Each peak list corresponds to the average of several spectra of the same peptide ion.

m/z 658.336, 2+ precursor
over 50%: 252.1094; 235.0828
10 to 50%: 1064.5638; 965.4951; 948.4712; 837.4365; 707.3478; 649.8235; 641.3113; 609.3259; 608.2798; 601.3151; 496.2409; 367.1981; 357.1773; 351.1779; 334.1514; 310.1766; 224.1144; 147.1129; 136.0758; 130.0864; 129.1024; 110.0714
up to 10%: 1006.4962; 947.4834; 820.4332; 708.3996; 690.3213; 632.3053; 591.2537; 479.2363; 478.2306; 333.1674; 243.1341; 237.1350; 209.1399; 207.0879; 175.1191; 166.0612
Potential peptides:
- NHVQEVLEGYK | firm
Chemical formula: C58H90N16O19
Theoretical neutral mass: 1314.6568 Da
Explained intensity: 94%
Cleavages seen: 10 of 10
Order not fixed by the main ion series: none
Assignments: 110.0714 H immonium; 129.1024 y1-18; 130.0864 y1-17; 136.0758 Y immonium; 147.1129 y1; 209.1399 internal-HV-28; 224.1144 a2; 235.0828 b2-17; 237.1350 internal-HV; 243.1341 internal-LE; 252.1094 b2; 310.1766 y2; 333.1674 b3-18; 334.1514 b3-17; 351.1779 b3; 357.1773 internal-VQE; 367.1981 y3; 478.2306 y4-18; 479.2363 b4; 496.2409 y4; 591.2537 b5-17; 601.3151 y10^2; 608.2798 b5; 609.3259 y5; 649.8235 prec-17^2; 690.3213 b6-17; 707.3478 b6; 708.3996 y6; 820.4332 b7; 837.4365 y7; 947.4834 y8-18; 948.4712 y8-17; 965.4951 y8; 1006.4962 b9; 1064.5638 y9

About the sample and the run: The sample was sourced from Homo sapiens. Fragmentation mode: HCD.